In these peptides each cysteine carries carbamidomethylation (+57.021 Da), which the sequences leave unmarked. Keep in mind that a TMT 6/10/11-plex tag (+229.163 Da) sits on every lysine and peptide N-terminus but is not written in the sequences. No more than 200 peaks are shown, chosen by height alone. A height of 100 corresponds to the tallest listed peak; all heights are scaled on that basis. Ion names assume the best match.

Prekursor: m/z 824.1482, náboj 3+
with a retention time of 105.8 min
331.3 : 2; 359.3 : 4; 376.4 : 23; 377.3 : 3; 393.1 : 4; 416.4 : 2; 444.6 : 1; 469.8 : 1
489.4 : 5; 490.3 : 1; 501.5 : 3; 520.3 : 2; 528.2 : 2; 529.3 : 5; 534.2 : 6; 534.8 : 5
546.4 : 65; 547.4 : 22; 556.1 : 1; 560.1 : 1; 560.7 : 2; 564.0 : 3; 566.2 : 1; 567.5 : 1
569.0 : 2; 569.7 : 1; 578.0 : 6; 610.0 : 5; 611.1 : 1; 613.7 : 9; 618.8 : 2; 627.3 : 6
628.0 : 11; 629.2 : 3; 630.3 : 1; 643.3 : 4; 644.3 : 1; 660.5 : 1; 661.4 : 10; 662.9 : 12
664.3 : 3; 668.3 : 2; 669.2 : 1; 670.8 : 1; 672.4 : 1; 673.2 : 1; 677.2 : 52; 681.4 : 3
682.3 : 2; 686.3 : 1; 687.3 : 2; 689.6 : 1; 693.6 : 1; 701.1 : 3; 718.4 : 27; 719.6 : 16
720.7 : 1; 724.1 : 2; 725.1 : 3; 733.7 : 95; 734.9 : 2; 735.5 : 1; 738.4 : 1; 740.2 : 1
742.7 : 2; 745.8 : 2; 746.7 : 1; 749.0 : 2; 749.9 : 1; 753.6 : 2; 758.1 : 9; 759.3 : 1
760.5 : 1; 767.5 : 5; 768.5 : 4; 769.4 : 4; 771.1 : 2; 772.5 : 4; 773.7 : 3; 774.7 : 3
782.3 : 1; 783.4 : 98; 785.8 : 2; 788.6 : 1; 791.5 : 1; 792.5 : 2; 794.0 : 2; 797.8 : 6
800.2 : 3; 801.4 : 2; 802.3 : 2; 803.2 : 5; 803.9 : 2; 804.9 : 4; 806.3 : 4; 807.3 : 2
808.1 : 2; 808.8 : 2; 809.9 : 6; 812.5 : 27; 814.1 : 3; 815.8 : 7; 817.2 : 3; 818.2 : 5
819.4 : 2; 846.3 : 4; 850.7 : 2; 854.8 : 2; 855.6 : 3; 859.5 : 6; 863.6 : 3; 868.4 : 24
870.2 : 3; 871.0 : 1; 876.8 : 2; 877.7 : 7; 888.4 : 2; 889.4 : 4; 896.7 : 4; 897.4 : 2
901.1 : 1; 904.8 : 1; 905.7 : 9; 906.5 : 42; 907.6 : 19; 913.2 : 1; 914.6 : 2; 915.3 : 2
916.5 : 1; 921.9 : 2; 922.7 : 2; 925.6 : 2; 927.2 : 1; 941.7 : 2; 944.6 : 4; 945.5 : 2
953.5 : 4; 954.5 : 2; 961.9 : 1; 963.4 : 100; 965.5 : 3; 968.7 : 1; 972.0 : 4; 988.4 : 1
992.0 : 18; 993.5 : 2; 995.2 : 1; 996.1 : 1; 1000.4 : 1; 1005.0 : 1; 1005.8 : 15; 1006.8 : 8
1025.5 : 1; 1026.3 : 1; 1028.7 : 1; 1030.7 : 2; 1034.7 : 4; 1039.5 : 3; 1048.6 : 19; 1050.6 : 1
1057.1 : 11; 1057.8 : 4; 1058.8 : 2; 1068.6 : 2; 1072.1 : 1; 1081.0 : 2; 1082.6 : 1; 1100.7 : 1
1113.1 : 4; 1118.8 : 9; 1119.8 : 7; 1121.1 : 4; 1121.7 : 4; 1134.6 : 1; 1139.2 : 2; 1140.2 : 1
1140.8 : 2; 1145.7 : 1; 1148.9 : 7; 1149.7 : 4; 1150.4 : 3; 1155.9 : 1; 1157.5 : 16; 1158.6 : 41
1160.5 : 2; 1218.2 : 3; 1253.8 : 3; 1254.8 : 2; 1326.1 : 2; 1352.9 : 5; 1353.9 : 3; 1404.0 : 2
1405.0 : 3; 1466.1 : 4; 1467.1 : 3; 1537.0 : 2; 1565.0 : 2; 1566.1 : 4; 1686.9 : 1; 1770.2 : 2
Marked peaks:
376.4  y1
489.4  y2
546.4  y3
661.4  y4
718.4  y5
906.5  y7
1005.8  y8
1118.8  y9
1404.0  y12
529.3  b3
1253.8  b10
1352.9  b11
677.2  b11(2+)
733.7  b12(2+)
1565.0  b13
783.4  b13(2+)
905.7  b16(2+)
963.4  b17(2+)
992.0  b18(2+)
758.1  y13-H2O(2+)
868.4  b15-H2O(2+) or b15-NH3(2+)
377.3  y1 13C
490.3  y2 13C
547.4  y3 13C
719.6  y5 13C
907.6  y7 13C
1006.8  y8 13C
1119.8  y9 13C
1254.8  b10 13C
1353.9  b11 13C
Putative IDs:
#1 EGIVRPGESVVLVSTGN(deam)GLK (confidence 99%)
Formula: C103[13C]8H190N26[15N]2O34
Error: +0.8 ppm
Source protein: Threonine synthase (PAPYR_2661, A0ABQ8UNS8)
Position in protein: 379-398
Precursor neutral mass: 2469.423 Da
Residues the ladder does not order: E1-I3, V4-E8, S9-V10, S14-T15

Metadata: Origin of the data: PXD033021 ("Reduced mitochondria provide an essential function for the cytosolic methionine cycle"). Taxon: Paratrimastix pyriformis. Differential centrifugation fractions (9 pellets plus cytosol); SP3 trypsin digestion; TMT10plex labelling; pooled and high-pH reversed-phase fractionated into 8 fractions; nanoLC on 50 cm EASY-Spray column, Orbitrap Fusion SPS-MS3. Experimental condition: material: cells; tmt channels: differential centrifugation subcellular fractions (LOPIT). Peptides were produced with trypsin as the protease. MS/MS on Orbitrap Fusion, fragmentation by CID. The fragment scans are low resolution (about ±0.5 m/z).